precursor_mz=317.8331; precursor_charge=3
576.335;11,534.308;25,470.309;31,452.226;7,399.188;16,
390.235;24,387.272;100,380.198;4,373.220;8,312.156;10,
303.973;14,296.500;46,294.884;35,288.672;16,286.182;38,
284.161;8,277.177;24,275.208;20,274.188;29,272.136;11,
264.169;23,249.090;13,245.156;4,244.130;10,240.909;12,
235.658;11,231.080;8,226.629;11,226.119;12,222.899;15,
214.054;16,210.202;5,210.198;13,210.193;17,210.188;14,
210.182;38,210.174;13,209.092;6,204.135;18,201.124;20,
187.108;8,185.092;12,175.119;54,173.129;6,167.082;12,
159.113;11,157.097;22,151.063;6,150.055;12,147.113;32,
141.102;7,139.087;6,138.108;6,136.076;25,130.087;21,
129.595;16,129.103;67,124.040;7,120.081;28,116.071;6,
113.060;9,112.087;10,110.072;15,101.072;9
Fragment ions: {"y1 +K": 147.113, "y2 +K": 275.208, "y2^2": 138.108, "y3 +D": 390.235, "y4^2 +V": 245.156, "y5 +S": 576.335, "y5^2": 288.672, "y1-H2O": 129.103, "y1-NH3": 130.087, "y2-NH3^2": 129.595, "y3-NH3^2": 187.108, "b4-CH4SO": 399.188, "parent-CH4SO^3": 296.500, "parent-NH3^3": 312.156}
Putative peptide: M[Oxidation]DLSVDKK, strong
Modifications: oxidation on M1 | Elemental formula: C39H70N10O15S | Calculated mass: 950.4743 Da | Matched intensity: 25% | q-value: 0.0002 | Source protein: Trinucleotide repeat-containing gene 6B protein (Tnrc6b, Q8BKI2) | Order not shown by the fragments: M1-L3

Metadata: Source species: Mus musculus. Sample details: material: brain hemisphere dissociated cells; genotype: wild type (R6/2 littermate); treatment: UV cross-linked (254 nm); extract: oligo(dT) pull-down of RNA-bound peptides; method: Q Exactive HF, C18 nanoLC, DDA. The protease used was trypsin. Dissociation method: HCD.